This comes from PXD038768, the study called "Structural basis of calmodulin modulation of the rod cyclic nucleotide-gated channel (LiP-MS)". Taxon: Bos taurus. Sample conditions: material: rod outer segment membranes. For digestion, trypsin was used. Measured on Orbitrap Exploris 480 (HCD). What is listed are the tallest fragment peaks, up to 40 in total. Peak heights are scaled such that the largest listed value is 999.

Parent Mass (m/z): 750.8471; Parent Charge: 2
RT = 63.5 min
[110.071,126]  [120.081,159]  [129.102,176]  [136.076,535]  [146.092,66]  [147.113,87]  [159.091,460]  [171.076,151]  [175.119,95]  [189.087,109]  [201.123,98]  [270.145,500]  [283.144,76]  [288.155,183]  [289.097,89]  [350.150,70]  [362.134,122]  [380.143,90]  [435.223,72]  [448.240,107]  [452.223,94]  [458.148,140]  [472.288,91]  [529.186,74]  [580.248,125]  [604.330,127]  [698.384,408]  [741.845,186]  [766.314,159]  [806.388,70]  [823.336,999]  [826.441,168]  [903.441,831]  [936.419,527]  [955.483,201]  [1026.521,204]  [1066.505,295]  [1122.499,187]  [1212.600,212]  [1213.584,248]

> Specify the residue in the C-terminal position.
The residue is serine (S).

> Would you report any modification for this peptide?
Yes. To report: carbamidomethylation on C2.

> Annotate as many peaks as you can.
472.288 = y4; 698.384 = y6 +PE; 826.441 = y7 +Q; 955.483 = y8 +E; 1026.521 = y9 +A; 1212.600 = y10 +W; 289.097 = b2 +QC(+57.02); 458.148 = b3-NH3; 529.186 = b4-NH3; 741.845 = p-H2O++; 159.091 = Imm-W

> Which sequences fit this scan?
1. QC(+57.02)WAEQPELRPS 99%

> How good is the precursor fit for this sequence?
With a calculated m/z of 750.8486, the error comes to -2.0 ppm.

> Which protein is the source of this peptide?
Retinal guanylyl cyclase 1 (GUCY2D, P55203), residues 791 to 802.

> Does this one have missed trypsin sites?
It has none.

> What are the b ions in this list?
b2.